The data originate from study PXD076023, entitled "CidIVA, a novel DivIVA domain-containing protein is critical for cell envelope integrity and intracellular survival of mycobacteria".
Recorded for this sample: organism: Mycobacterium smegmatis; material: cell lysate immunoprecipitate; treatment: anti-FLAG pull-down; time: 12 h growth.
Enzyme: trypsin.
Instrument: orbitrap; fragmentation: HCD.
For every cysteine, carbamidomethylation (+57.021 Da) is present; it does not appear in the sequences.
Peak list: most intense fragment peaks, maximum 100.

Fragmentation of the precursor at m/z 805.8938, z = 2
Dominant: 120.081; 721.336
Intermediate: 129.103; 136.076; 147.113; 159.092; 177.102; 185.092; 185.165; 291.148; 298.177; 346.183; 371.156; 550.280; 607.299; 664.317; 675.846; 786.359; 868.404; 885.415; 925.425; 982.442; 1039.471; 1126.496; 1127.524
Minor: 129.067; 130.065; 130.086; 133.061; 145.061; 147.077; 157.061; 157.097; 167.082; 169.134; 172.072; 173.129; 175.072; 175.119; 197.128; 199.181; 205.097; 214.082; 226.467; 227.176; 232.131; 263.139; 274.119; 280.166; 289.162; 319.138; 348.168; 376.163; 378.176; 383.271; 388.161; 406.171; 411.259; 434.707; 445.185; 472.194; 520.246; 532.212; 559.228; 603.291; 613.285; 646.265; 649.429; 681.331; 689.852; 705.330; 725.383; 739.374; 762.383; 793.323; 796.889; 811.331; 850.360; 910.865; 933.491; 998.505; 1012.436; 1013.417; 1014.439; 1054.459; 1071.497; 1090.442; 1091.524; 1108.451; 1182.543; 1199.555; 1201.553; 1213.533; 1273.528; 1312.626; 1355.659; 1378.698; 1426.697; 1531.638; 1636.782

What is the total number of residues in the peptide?
A total of 14 residues.

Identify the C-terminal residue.
Arginine (R).

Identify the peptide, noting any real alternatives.
SPADIELVHEVMDR
How sure: 99%
Close rivals: none close

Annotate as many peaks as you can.
175.119 [y1]; 520.246 [y4]; 786.359 [y6]; 885.415 [y7]; 998.505 [y8]; 1355.659 [y11]; 1426.697 [y12]; 762.383 [y13^2]; 185.092 [b2]; 371.156 [b4]; 613.285 [b6]; 1091.524 [b10]; 868.404 [y7-NH3]; 434.707 [y7-NH3^2]; 705.330 [y12-NH3^2]; 167.082 [b2-H2O]; 157.097 [a2]; 796.889 [prec-H2O^2]

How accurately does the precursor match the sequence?
-2.5 ppm, based on a calculated m/z of 805.8958.

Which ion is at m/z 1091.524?
The identity of the m/z 1091.524 peak is b10: the first 10 residues (SPADIELVHE), charge 1+.